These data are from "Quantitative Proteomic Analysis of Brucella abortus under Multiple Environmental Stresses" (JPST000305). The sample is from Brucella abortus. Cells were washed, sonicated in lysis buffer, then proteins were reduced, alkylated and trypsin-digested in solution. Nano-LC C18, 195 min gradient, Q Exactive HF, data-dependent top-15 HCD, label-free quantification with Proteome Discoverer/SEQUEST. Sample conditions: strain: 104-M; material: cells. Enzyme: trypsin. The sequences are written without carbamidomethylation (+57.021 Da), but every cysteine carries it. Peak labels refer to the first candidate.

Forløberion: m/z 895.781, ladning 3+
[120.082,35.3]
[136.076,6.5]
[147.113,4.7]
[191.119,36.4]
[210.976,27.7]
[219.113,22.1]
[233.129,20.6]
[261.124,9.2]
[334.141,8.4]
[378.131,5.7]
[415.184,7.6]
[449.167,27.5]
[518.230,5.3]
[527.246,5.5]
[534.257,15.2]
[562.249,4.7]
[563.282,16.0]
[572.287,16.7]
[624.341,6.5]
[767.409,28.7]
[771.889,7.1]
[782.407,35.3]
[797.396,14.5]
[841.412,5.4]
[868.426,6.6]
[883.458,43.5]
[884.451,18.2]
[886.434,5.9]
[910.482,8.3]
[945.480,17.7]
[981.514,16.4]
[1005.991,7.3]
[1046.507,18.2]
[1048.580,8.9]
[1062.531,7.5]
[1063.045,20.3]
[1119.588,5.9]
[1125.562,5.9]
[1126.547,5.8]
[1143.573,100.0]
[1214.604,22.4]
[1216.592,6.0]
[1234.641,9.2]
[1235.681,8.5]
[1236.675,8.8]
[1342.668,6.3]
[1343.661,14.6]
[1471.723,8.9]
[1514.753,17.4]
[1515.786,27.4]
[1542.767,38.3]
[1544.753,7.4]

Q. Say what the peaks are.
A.
147.113 → y1 +K
624.341 → y6
782.407 → y8 +GT
883.458 → y9 +T
1046.507 → y10 +Y
1143.573 → y11 +P
572.287 → y11++
1342.668 → y13 +QA
1005.991 → y19++
1062.531 → y20++ +L
219.113 → b2 +AF
334.141 → b3 +D
449.167 → b4 +D
562.249 → b5 +I
945.480 → b8 +LNR
1214.604 → b11 +PAT
1343.661 → b12 +E
1471.723 → b13 +Q
1542.767 → b14 +A
771.889 → b14++
1125.562 → y11-H2O
1126.547 → y11-NH3
563.282 → y11-H2O++
191.119 → a2
534.257 → a5
1514.753 → a14
233.129 → PY-CO internal
261.124 → PY internal
378.131 → FDD internal
527.246 → PATEQ internal
120.082 → imm F
136.076 → imm Y

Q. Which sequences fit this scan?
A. AFDDILNRPATEQAPYTGTSAFATK
Certainty: 99%

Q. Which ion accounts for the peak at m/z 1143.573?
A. Peak at m/z 1143.573, assigned y11: the last 11 residues (PYTGTSAFATK), charge 1+.

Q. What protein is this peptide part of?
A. Citramalate synthase (BruAb1_0698, Q57E61), residues 279 to 303.

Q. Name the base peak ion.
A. The ion observed at m/z 1143.573 is y11. It represents the last 11 residues (PYTGTSAFATK), charge 1+.

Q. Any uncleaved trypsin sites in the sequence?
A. No.